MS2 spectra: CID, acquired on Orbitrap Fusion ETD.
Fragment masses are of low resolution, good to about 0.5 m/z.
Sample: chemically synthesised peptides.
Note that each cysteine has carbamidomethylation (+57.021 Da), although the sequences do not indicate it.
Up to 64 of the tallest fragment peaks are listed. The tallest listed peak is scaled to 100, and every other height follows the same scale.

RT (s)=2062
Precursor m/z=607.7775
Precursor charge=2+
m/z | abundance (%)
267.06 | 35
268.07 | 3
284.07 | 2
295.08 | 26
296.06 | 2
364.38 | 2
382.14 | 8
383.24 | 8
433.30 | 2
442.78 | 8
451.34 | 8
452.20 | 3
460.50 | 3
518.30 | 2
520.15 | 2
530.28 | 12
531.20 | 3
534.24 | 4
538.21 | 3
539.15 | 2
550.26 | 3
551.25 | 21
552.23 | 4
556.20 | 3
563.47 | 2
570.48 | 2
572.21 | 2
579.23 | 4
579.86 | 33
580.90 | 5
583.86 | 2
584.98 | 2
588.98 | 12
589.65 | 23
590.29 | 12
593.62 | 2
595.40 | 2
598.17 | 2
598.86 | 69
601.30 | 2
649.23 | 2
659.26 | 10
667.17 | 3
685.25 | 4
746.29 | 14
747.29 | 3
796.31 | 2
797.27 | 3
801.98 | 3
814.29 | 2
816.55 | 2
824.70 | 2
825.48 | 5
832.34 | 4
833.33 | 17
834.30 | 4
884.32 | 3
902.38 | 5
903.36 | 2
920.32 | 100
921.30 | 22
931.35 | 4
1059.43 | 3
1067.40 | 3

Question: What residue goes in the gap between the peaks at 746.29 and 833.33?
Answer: Between the peaks lies a gap of 87.04, matching serine (S), for which the residue mass is 87.03.

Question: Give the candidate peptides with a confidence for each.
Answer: FFSSSEFVQH
Estimated confidence: 99%

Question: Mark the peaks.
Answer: 267.06 = a2, 284.07 = y2, 295.08 = b2, 382.14 = b3, 383.24 = y3, 530.28 = y4, 531.20 = y4 13C, 534.24 = y9(2+), 538.21 = b5-18, 556.20 = b5, 598.86 = p-18(2+), 659.26 = y5, 667.17 = b6-18, 685.25 = b6, 746.29 = y6, 747.29 = y6 13C, 814.29 = b7-18, 832.34 = b7, 833.33 = y7, 834.30 = y7 13C, 902.38 = y8-18, 920.32 = y8, 921.30 = y8 13C, 931.35 = b8, 1059.43 = b9, 1067.40 = y9

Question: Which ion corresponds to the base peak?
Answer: It is y8 at m/z 920.32: the last 8 residues (SSSEFVQH), charge 1+.